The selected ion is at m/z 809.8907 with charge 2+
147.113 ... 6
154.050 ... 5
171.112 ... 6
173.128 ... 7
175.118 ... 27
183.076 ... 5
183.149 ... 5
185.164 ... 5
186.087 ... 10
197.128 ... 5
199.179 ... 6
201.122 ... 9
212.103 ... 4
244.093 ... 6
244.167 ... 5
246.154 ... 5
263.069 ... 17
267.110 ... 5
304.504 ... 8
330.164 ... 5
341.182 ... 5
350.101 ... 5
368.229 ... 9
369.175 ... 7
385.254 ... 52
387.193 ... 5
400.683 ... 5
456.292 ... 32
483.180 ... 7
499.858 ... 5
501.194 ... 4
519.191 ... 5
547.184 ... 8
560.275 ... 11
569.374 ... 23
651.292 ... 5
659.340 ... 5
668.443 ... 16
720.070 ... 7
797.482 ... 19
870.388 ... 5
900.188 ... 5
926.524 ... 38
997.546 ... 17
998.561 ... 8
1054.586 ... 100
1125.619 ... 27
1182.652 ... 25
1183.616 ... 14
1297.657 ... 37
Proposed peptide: SSM(+15.99)DGAGAEEVLAPLR
Assignment confidence: high, 99%
Theoretical neutral mass: 1617.7668 Da
Bond coverage: 11 of 15
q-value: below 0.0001
Measured neutral mass: 1617.767 Da
Residues whose order the peaks leave open: S1-M3, G7-A8, P14-L15
What each peak is: 1054.586 [y10], 385.254 [y3], 926.524 [y8], 1297.657 [y13], 456.292 [y4], 175.118 [y1], 1125.619 [y11], 1182.652 [y12], 569.374 [y5], 797.482 [y7], 263.069 [internal-M(+15.99)D], 668.443 [y6], 186.087 [internal-GAG], 368.229 [y3-NH3], 547.184 [b6-H2O], 244.093 [internal-DGA], 350.101 [internal-SM(+15.99)D], 501.194 [b6-CH4SO]

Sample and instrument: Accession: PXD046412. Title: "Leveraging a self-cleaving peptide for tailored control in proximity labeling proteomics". The biological source of the sample is Homo sapiens. Conditions of this sample: material: cells; extract: streptavidin pull-down of biotinylated proteins. The proteins were cleaved with trypsin. The measurements were made on Q Exactive HF. Where isotope peaks gave a fragment's charge, it was converted to its singly charged m/z.